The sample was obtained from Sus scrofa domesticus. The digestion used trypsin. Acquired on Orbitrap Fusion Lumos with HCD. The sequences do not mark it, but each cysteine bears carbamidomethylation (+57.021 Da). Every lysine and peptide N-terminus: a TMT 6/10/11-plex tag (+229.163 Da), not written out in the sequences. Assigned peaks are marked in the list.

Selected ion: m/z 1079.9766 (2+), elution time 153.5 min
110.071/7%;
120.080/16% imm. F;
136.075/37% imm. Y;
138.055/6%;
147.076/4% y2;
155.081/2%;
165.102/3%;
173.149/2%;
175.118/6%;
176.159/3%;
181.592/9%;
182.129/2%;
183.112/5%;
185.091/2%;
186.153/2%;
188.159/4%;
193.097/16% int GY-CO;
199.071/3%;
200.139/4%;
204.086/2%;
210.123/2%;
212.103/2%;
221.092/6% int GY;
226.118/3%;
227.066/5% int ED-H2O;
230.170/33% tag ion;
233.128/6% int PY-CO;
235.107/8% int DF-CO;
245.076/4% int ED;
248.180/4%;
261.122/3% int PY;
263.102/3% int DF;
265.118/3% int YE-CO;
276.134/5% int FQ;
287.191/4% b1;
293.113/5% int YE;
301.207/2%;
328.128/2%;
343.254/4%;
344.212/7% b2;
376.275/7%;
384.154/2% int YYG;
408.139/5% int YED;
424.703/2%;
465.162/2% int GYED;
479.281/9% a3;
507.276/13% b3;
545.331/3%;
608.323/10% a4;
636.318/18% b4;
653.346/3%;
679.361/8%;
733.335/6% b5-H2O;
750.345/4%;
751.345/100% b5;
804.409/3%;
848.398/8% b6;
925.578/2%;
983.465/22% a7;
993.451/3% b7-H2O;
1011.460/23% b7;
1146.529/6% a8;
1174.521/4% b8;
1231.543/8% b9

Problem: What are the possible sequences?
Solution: GGYEDPYYGYEDFQVGA, 99%

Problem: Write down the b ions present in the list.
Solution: b1, b2, b3, b4, b5, b6, b7, b8 and b9.

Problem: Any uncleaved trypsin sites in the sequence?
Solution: None.

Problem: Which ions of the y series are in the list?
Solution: y2.